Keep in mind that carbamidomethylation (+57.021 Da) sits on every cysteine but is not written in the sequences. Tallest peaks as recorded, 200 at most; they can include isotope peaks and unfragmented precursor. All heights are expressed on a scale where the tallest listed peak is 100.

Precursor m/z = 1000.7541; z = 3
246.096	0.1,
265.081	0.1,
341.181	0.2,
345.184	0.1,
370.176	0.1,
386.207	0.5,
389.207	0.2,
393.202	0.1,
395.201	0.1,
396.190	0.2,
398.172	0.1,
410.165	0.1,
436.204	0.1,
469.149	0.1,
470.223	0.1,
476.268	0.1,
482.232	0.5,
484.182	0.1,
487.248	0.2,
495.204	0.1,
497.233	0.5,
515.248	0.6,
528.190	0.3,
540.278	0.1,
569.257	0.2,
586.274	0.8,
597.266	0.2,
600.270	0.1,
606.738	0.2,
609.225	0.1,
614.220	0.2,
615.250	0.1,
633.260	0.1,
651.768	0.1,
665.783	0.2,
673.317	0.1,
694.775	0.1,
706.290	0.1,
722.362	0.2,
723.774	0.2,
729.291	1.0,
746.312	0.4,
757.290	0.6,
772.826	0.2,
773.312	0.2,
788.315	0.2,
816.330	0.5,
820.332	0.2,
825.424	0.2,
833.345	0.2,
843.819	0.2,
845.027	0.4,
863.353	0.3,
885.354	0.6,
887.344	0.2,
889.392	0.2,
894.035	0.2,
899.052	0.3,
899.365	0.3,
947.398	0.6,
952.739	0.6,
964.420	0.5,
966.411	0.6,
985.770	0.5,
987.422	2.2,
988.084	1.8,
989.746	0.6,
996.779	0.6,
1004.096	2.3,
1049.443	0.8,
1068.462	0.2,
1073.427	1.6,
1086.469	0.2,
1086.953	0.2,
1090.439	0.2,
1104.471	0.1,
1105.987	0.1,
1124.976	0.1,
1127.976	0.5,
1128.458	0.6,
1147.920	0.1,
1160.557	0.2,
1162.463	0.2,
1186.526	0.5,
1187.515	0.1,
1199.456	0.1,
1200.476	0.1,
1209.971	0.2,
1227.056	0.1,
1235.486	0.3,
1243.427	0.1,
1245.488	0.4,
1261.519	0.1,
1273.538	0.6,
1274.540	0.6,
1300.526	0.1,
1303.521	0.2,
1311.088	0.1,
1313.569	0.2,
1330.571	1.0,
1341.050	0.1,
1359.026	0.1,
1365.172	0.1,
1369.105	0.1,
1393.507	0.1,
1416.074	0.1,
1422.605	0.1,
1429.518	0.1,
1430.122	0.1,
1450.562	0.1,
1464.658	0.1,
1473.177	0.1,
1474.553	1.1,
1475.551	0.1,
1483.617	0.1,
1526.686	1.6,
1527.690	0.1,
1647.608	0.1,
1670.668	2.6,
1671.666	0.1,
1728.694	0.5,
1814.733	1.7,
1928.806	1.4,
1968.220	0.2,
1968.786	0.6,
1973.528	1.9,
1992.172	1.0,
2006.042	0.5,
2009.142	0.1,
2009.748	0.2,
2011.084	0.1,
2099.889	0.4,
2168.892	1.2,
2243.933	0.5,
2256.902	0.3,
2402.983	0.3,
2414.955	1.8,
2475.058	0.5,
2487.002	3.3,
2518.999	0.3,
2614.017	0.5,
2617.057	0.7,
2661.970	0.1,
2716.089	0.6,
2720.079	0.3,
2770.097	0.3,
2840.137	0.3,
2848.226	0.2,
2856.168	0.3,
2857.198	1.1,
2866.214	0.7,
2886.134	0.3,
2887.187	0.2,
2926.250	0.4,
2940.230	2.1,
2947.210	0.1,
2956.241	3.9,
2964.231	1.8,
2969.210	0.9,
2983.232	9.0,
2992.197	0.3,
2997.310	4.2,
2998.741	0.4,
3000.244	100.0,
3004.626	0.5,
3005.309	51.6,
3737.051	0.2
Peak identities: 395.201 (y3), 482.232 (y4), 597.266 (y5), 757.290 (y6), 885.354 (y7), 1073.427 (y9), 1186.526 (y10), 1273.538 (y11), 1330.571 (y12), 665.783 (y12++), 1526.686 (y14), 1127.976 (y20++), 2414.955 (y21), 2716.089 (y24), 386.207 (b4), 515.248 (b5), 746.312 (b7), 833.345 (b8), 1090.439 (b10), 1474.553 (b13), 1670.668 (b15), 1814.733 (b17), 2243.933 (b21), 2518.999 (b23), 1303.521 (b24++), 947.398 (y17-NH3++), 1199.456 (y21-NH3++), 497.233 (b5-H2O), 569.257 (b6-NH3), 729.291 (b7-NH3), 1049.443 (b20-H2O++), 487.248 (a5), 3000.244 (precursor), 1274.540 (y11 iso1), 1475.551 (b13 iso1), 1527.690 (y14 iso1), 1671.666 (b15 iso1)
Call: LGNTEACSPCHCSPVGSLSTQCDSYGR (prob. 60%)

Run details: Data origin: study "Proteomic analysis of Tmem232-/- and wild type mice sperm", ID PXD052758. Organism(s): Mus musculus. Conditions of this sample: material: sperm from caudal epididymis; time: 8 weeks old; multiplexed genotypes: Tmem232 knockout and wild type. Proteins were proteolysed with trypsin. The instrument used was timsTOF Pro. Charge deconvolution was applied to those fragments whose charge was readable.